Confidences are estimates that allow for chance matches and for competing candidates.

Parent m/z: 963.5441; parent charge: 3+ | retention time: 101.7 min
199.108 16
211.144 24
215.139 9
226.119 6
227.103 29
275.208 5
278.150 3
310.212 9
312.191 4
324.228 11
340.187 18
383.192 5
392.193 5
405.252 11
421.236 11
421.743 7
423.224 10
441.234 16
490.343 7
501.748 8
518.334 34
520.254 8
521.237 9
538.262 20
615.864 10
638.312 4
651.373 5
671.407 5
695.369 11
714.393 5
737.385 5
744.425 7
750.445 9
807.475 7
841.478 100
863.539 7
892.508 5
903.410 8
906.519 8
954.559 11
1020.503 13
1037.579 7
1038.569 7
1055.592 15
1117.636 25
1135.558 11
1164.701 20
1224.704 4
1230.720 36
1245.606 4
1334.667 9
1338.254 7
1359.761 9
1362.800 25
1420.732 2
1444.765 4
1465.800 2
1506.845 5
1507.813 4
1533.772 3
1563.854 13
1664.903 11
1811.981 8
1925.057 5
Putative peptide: LTPELTPLVLFTGFEPVQVQQYIKK, high, 99%
Modified residues: none; Formula: C138H218N30O37; Calculated monoisotopic mass: 2887.6099 Da; Share of listed intensity explained: 29%; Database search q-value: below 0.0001; Observed mass: 2887.610 Da
Peaks accounted for:
199.108 16 n/a
211.144 24 n/a
215.139 9 b_2
226.119 6 n/a
227.103 29 n/a
275.208 5 y_2
278.150 3 n/a
310.212 9 int PLV
312.191 4 b_3
324.228 11 n/a
340.187 18 int PEL
383.192 5 n/a
392.193 5 n/a
405.252 11 int YIK
421.236 11 n/a
421.743 7 n/a
423.224 10 b_4-H2O
441.234 16 b_4
490.343 7 n/a
501.748 8 n/a
518.334 34 n/a
520.254 8 n/a
521.237 9 n/a
538.262 20 n/a
615.864 10 y_10^2+
638.312 4 n/a
651.373 5 int PELTPL
671.407 5 n/a
695.369 11 n/a
714.393 5 n/a
737.385 5 n/a
744.425 7 n/a
750.445 9 n/a
807.475 7 y_6
841.478 100 n/a
863.539 7 n/a
892.508 5 n/a
903.410 8 n/a
906.519 8 n/a
954.559 11 n/a
1020.503 13 n/a
1037.579 7 n/a
1038.569 7 n/a
1055.592 15 n/a
1117.636 25 y_19^2+
1135.558 11 n/a
1164.701 20 n/a
1224.704 4 n/a
1230.720 36 y_10
1245.606 4 n/a
1334.667 9 n/a
1338.254 7 n/a
1359.761 9 y_11
1362.800 25 n/a
1420.732 2 n/a
1444.765 4 n/a
1465.800 2 n/a
1506.845 5 y_12
1507.813 4 n/a
1533.772 3 n/a
1563.854 13 y_13
1664.903 11 y_14
1811.981 8 y_15
1925.057 5 y_16

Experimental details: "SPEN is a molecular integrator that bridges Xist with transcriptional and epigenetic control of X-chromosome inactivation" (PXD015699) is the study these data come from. Sample species: Mus musculus. The enzyme used for digestion was trypsin. Which instrument and fragmentation? Q Exactive HF-X and HCD.